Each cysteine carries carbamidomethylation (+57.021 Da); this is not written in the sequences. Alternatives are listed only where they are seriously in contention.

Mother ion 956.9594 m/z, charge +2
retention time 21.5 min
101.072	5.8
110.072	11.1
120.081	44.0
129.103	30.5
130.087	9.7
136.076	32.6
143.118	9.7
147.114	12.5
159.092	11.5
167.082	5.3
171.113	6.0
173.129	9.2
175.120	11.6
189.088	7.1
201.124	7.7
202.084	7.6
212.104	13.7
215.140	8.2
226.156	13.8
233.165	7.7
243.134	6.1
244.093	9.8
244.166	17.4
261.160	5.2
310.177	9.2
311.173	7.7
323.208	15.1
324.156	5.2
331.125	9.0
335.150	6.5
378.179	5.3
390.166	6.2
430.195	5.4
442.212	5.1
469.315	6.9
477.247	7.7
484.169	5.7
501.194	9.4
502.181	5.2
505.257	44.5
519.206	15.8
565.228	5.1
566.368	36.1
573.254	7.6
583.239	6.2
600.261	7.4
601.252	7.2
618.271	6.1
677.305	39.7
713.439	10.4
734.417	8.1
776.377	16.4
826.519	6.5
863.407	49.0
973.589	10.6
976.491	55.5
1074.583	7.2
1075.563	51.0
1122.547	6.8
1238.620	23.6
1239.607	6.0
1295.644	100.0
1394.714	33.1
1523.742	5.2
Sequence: TSSNEVGYVLSVGDGICR, very high
PTMs: only the fixed ones | Chemical formula: C79H129N23O30S | Monoisotopic mass: 1911.8996 Da | Intensity explained: 61% | Cleavages seen: 13 of 17 | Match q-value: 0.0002 | Protein: ATP synthase subunit alpha (PF3D7_0217100, O96252) | Organism: Plasmodium falciparum | Precursor neutral mass: 1911.904 Da | Stretches of unproven order: T1-S2, S3-N4, G13-D14, G15-I16
Interpreted peaks: y12 (1295.644) | y9 (976.491) | y10 (1075.563) | y8 (863.407) | y4 (505.257) | y6 (677.305) | y13 (1394.714) | immonium Y (136.076) | y11 (1238.620) | y7 (776.377) | b5 (519.206) | y1 (175.120) | NE internal (244.093) | GI-CO internal (143.118) | b5-H2O (501.194) | LS-CO internal (173.129) | SNE internal (331.125) | LS internal (201.124) | SN internal (202.084) | b6-H2O (600.261) | b6-NH3 (601.252) | b2 (189.088) | y2 (335.150) | b4 (390.166) | b6 (618.271) | GI internal (171.113) | SNEV internal (430.195) | b5-NH3 (502.181)

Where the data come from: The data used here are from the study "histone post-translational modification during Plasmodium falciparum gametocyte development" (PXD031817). Source organism: Plasmodium falciparum 3D7. Sample conditions: strain: 3D7; material: gametocytes; extract: acid-extracted histones, in-gel digest. Proteins were cut into peptides with trypsin. Spectra from Q Exactive Plus.